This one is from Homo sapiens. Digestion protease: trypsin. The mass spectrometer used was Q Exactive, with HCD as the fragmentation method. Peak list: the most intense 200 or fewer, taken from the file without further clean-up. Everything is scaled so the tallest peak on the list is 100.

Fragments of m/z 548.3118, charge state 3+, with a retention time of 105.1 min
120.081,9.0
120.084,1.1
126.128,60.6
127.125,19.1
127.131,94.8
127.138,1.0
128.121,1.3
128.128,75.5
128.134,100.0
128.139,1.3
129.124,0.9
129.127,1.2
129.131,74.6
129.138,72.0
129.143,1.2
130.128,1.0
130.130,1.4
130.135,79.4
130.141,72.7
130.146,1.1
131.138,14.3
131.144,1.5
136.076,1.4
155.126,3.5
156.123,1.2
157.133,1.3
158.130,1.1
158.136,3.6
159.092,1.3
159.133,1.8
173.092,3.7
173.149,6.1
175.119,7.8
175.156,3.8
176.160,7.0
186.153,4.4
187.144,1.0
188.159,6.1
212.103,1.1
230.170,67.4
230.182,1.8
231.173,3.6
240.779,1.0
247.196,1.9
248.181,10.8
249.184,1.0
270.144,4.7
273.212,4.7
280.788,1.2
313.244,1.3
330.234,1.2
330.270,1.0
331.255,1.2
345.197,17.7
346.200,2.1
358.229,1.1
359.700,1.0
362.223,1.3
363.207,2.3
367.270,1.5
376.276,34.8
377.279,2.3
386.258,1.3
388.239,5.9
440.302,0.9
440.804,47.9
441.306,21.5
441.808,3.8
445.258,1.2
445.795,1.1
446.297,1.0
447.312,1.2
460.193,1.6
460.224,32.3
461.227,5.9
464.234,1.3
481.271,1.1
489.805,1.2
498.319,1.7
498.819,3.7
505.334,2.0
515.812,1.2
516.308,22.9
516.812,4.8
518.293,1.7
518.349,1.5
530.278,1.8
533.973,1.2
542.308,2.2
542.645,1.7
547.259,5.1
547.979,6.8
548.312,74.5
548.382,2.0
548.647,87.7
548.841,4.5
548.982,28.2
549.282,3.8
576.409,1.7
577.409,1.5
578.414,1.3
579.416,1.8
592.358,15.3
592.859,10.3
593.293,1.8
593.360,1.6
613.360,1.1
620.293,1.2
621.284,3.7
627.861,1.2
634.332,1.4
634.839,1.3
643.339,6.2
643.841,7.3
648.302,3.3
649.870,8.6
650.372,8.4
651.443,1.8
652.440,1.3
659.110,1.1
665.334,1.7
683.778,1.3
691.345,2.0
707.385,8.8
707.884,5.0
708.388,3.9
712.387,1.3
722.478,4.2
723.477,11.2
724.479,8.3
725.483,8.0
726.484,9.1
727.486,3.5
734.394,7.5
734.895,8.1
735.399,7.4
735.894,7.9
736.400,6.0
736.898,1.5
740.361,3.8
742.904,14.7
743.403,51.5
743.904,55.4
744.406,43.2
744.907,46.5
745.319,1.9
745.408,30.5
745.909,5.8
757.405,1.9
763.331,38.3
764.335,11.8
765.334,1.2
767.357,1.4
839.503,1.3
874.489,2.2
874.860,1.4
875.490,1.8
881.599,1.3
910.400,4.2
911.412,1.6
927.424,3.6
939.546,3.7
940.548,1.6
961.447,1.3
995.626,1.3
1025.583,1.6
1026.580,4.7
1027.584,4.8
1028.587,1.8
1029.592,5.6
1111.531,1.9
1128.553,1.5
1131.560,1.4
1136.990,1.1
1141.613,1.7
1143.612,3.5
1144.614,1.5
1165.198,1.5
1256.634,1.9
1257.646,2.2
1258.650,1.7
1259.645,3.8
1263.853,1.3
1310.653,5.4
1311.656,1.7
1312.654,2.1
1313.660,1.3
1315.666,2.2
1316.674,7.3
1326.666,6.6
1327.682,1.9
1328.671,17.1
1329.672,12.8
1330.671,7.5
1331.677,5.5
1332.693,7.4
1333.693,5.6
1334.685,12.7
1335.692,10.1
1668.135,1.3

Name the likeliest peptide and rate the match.
[+229.1629]-DDSTDFK[+229.1629]K[+229.1629]
Reliability: very strong

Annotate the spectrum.
128.134,tag reporter
127.131,tag reporter
548.647,precursor³⁺+i
130.135,tag reporter
128.128,tag reporter
129.131,tag reporter
548.312,precursor³⁺
130.141,tag reporter
129.138,tag reporter
230.170,whole tag
126.128,tag reporter
440.804,y3²⁺
763.331,b5
376.276,y1
460.224,b2
548.982,precursor³⁺+2i
441.306,y3²⁺+i
127.125,tag reporter
345.197,b1
592.358,y6²⁺
131.138,tag reporter
764.335,b5+i
592.859,y6²⁺+i
120.081,imm. F
649.870,y7²⁺
650.372,y7²⁺+i
461.227,b2+i
910.400,b6
441.808,y3²⁺+2i
231.173,whole tag+i
648.302,b4
377.279,y1+i
542.308,precursor-H2O³⁺
346.200,b1+i
745.319,b5-H2O
542.645,precursor-H2O³⁺+i
498.319,y4²⁺
593.360,y6²⁺+2i
367.270,y2²⁺
131.144,tag reporter
634.332,b7²⁺
130.130,tag reporter
995.626,y4
634.839,b7²⁺+i
128.139,tag reporter
128.121,tag reporter
489.805,y4-NH3²⁺
129.127,tag reporter
765.334,b5+2i
129.143,tag reporter
130.146,tag reporter
127.138,tag reporter
130.128,tag reporter
129.124,tag reporter

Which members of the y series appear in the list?
y1, y2, y3, y4, y6 and y7.

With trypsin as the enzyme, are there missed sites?
The peptide has 1, after K7.

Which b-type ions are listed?
b1, b2, b4, b5, b6 and b7.

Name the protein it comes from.
Protein phosphatase 1 regulatory subunit 12A (PPP1R12A, O14974), residues 927 to 934.